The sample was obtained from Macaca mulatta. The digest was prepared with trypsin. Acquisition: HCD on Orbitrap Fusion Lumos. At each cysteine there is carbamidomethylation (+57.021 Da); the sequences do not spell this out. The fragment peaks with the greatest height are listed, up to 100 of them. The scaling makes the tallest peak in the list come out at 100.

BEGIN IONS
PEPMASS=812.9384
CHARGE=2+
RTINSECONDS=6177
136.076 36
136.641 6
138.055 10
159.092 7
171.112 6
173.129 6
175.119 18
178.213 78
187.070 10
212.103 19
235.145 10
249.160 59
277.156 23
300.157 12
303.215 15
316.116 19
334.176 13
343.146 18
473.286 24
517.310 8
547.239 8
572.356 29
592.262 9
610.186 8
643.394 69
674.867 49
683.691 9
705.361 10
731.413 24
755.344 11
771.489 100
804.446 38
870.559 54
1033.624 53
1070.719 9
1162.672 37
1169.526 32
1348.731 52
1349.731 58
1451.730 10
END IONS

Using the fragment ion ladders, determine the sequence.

The precursor sits at m/z 812.9384 with charge 2+, so the neutral mass is 1623.862 Da.

y ladder as read from the C-terminus, with water plus a proton (19.018) as the base:
y1 175.119: +156.101 = R
y? 473.286: +298.167 = a stretch that the mass alone does not identify
y? 572.356: +99.070 = V
y? 643.394: +71.038 = A
y? 771.489: +128.095 = K
y? 870.559: +99.070 = V
y? 1033.624: +163.065 = Y
y? 1162.672: +129.048 = E
y? 1348.731: +186.059 = a gap, perhaps A + D, or E + G
Interval from the last y ion to the full peptide (MH+): 276.14 = a gap, perhaps L/I + Y

b series, N-terminal end first, starting from the mass of a proton (1.007):
b2 277.156: +276.149 = a gap, perhaps L/I + Y
b3 334.176: +57.020 = G
b5 592.262: +258.086 = a gap consistent with E + E

Given the precursor mass, the b ion at 334.176 and the y ion at 1162.672 break bonds that are 129.03 apart: E

So far the sequence reads [276.149 Da]GEEYVKAV[298.167 Da]R, with masses in place of the unread parts.

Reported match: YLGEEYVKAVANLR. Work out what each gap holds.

YL accounts for the 276.149 gap (calc. 276.147).
ANL accounts for the 298.167 gap (calc. 298.164).
Total: 1623.862 Da calculated, 1623.862 Da from the precursor.

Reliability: secure, 99%
Assignments:
  136.08 immonium Y
  171.11 internal LG
  175.12 y1
  249.16 a2
  277.16 b2
  300.16 internal LGE
  316.12 internal GEE
  334.18 b3
  473.29 y4
  517.31 y9++
  572.36 y5
  592.26 b5
  643.39 y6
  674.87 y12++
  731.41 y13++
  771.49 y7
  870.56 y8
  1033.62 y9
  1162.67 y10
  1348.73 y12
  1349.73 y12 13C